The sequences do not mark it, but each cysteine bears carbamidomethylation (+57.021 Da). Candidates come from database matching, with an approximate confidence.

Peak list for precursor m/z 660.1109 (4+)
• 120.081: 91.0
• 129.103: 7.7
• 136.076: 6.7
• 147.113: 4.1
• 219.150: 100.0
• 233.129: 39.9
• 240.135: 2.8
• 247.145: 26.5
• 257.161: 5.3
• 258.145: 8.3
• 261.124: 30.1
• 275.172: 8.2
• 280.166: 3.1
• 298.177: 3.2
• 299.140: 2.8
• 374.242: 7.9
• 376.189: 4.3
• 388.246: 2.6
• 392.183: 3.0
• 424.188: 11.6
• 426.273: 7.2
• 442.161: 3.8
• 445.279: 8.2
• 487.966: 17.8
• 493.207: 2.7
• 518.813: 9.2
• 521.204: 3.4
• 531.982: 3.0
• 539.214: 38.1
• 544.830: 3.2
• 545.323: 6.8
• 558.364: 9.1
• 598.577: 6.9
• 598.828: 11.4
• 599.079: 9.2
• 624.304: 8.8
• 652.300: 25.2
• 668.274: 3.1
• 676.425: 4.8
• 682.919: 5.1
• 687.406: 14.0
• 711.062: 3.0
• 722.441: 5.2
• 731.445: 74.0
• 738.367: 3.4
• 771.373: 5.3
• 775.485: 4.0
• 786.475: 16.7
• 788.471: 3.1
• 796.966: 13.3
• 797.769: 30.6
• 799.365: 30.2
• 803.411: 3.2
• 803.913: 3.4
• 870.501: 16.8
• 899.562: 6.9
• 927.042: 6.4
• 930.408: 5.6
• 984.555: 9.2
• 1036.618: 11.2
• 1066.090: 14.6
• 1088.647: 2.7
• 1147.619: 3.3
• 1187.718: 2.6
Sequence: FVPYYDIFMPSLKHIVELAVQK
Confidence in the match: almost certain
Modifications: none
Molecular formula: C128H193N27O31S
Mass error: +2.6 ppm
Backbone bonds with an ion: 18 of 21
Order not shown by the fragments: F1-V2, S11-K13
Identified fragments:
- a2, 219.15
- immonium F, 120.08
- y13++, 731.45
- int PY-CO, 233.13
- int PYYD, 539.21
- y20+++, 797.77
- int PYYDIF, 799.37
- int PY, 261.12
- b2, 247.15
- int PYYDI, 652.30
- y13+++, 487.97
- y15++, 870.50
- y7, 786.48
- y18++, 1066.09
- y6, 687.41
- y14++, 796.97
- int PYY, 424.19
- y20++++ isotope, 598.83
- y9, 1036.62
- y9++, 518.81
- y17++, 984.56
- y20++++ 2nd isotope, 599.08
- y5, 558.36
- y2-NH3, 258.15
- y4, 445.28
- y2, 275.17
- y3, 374.24
- y1-H2O, 129.10
- int PSLK, 426.27
- y20++++, 598.58
- y8, 899.56
- immonium Y, 136.08
- y16++, 927.04
- y2-H2O, 257.16
- y13-H2O++, 722.44
- y12++, 682.92
- int DIF, 376.19
- y1, 147.11
- int YYD, 442.16
- y19++, 1147.62
- int PSL, 298.18
- int PSL-H2O, 280.17
- int YDI, 392.18
- y18+++, 711.06

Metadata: Taxon: Homo sapiens. Peptides were generated by digestion with trypsin. Fragment ions were generated by HCD.